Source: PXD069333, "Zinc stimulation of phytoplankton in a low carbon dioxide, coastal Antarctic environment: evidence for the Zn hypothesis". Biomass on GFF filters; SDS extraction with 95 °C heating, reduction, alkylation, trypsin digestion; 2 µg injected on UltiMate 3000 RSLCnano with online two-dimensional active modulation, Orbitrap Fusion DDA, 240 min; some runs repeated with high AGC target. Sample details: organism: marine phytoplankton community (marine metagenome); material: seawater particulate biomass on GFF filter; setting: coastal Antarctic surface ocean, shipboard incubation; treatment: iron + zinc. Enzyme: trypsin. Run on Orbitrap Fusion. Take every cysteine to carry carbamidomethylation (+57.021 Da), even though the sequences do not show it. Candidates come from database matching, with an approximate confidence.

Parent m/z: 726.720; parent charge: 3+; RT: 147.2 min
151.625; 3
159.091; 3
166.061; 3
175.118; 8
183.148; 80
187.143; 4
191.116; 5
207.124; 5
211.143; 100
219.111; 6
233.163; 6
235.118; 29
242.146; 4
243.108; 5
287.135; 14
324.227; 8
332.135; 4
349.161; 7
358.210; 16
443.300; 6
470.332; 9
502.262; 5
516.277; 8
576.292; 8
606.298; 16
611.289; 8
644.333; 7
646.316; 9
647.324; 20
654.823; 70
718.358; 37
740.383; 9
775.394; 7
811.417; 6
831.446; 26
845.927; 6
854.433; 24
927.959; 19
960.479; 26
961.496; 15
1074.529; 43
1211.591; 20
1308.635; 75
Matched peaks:
* 175.118 = y1 +R
* 576.292 = y4 +QIC
* 647.324 = y5 +A
* 718.358 = y6 +A
* 831.446 = y7 +I
* 960.479 = y8 +E
* 1074.529 = y9 +N
* 1211.591 = y10 +H
* 606.298 = y10++
* 1308.635 = y11 +P
* 654.823 = y11++
* 775.394 = y14++ +AGL
* 854.433 = y16++ +SA
* 927.959 = y17++ +F
* 211.143 = b2 +IP
* 324.227 = b3 +L
* 646.316 = y11-NH3++
* 845.927 = y16-NH3++
* 183.148 = a2
* 207.124 = internal PH-CO
* 235.118 = internal PH
* 242.146 = internal QI
* 287.135 = internal SAAG
* 349.161 = internal PHN
* 358.210 = internal PLF
* 516.277 = internal PLFSA
Hits:
1. IPLFSAAGLPHNEIAAQICR [0.90]
2. IPIFSAAGLPHNEIAAQICR [0.10]
Mods: only the fixed ones
Theoretical neutral mass: 2177.1415 Da
Intensity explained: 87%
Backbone bonds with an ion: 13 of 19
Neutral mass: 2177.138 Da
Residues the ladder does not order: I1-P2, S5-A6, A7-L9, Q17-C19